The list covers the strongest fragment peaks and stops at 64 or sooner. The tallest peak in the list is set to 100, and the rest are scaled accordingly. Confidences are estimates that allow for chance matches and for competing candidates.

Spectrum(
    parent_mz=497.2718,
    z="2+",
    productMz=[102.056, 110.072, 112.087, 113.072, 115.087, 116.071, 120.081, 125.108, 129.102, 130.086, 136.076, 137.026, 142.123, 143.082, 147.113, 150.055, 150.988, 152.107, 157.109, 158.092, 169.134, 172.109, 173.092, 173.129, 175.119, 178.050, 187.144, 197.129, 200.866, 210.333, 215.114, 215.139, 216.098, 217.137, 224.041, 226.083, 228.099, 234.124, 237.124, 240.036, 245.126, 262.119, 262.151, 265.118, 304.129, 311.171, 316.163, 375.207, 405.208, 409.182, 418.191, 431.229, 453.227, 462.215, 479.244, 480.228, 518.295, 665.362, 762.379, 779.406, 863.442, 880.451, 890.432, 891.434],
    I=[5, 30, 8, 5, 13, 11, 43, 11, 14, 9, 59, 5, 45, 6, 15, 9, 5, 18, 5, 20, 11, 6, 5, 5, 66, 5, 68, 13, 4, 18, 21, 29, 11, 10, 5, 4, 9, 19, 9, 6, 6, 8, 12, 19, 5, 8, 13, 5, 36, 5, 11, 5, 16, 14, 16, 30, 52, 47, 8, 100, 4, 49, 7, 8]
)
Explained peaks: 779.406: y6 | 187.144: a2 | 175.119: y1 | 518.295: y4 | 880.451: y7 | 665.362: y5 | 120.081: imm(F) | 405.208: y3 | 215.139: b2 | 158.092: y1-NH3 | 234.124: int NF-CO | 197.129: b2-H2O | 262.151: y2 | 216.098: int TN | 762.379: y6-NH3 | 262.119: int NF | 311.171: b3-H2O | 112.087: imm(R-NH3) | 245.126: y2-NH3 | 157.109: y1-H2O
Sequence: LTNFLE[Methyl]SR, 90%
Molecular formula: C44H72N12O14 | Share of listed intensity explained: 53% | Bonds covered: 7 of 7 | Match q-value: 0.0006 | Protein match: HPr kinase/phosphorylase (hprK, O34483) | Protein's organism: Bacillus subtilis | Measured neutral mass: 992.529 Da

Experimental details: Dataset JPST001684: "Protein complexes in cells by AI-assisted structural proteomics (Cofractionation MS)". Species: Bacillus subtilis subsp. subtilis str. 168. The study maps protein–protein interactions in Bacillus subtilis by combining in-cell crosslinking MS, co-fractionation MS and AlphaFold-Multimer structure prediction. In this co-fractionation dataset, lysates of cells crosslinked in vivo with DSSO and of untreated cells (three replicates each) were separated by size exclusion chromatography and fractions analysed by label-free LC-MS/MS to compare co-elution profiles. Sample details: strain: 168. The peptides result from digestion with trypsin. MS/MS acquired on Q Exactive.